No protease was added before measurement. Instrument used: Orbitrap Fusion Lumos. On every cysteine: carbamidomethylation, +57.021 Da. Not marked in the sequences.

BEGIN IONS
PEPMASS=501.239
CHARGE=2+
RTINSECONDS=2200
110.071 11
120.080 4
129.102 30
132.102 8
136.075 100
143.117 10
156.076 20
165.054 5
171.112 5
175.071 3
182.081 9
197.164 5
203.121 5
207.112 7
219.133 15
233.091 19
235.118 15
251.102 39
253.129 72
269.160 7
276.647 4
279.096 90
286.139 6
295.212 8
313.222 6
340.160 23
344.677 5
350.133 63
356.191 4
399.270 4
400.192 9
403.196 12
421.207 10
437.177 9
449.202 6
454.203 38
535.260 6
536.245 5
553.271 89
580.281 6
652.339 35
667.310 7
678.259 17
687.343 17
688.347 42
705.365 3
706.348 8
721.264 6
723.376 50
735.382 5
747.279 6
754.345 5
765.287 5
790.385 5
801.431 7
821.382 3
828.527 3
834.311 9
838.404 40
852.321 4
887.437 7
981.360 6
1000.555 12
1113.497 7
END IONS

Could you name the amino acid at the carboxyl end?
Histidine (H)

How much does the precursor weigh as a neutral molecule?
By the relation M = (m/z − 1.00728) × 2, M is 1000.463 Da.

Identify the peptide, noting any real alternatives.
  YDAVVNSPH: very strong, 99%

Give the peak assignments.
| m/z | ion |
|---|---|
| 156.076 | y1 |
| 253.129 | y2 |
| 340.160 | y3 |
| 454.203 | y4 |
| 553.271 | y5 |
| 652.339 | y6 |
| 723.376 | y7 |
| 838.404 | y8 |
| 279.096 | b2 |
| 350.133 | b3 |
| 449.202 | b4 |
| 235.118 | y2-H2O |
| 437.177 | y4-NH3 |
| 535.260 | y5-H2O |
| 536.245 | y5-NH3 |
| 705.365 | y7-H2O |
| 706.348 | y7-NH3 |
| 821.382 | y8-NH3 |
| 251.102 | a2 |
| 421.207 | a4 |
| 143.117 | AV-CO internal |
| 171.112 | AV internal |
| 286.139 | DAV internal |
| 110.071 | H immonium |
| 136.075 | Y immonium |

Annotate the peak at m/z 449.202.
That's b4 at m/z 449.202, in other words the first 4 residues (YDAV), charge 1+.